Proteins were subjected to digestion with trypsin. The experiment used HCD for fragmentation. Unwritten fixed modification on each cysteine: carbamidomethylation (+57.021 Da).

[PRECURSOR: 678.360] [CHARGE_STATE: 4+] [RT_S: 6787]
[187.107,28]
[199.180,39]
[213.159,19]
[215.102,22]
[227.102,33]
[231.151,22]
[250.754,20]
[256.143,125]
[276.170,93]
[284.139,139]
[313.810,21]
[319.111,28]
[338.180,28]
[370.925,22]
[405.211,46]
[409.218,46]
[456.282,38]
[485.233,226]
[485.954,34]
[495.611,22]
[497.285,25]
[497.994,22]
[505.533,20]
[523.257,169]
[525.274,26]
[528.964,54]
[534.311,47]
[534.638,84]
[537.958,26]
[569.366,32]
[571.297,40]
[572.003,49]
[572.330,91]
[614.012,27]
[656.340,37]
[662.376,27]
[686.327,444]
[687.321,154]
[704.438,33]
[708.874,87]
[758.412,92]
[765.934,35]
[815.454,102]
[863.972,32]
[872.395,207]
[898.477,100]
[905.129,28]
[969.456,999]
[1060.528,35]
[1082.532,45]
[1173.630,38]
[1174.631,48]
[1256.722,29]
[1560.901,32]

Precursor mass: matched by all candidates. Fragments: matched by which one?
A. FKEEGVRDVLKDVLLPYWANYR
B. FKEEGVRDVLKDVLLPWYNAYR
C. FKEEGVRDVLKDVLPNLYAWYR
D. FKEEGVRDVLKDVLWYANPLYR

(B)

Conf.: 90%
Peak assignments: 187.107 [int(DV-CO)], 213.159 [int(VL)], 215.102 [int(DV)], 256.143 [int(PW-CO)], 276.170 [b2], 284.139 [int(PW)], 338.180 [y2], 405.211 [b3], 409.218 [y3], 456.282 [int(DVLK)], 485.233 [y7²⁺], 523.257 [y4], 686.327 [y5], 708.874 [b12²⁺], 758.412 [b13²⁺], 872.395 [y6], 969.456 [y7], 1060.528 [b9], 1082.532 [y8], 1173.630 [b10], 1174.631 [b10 M+1]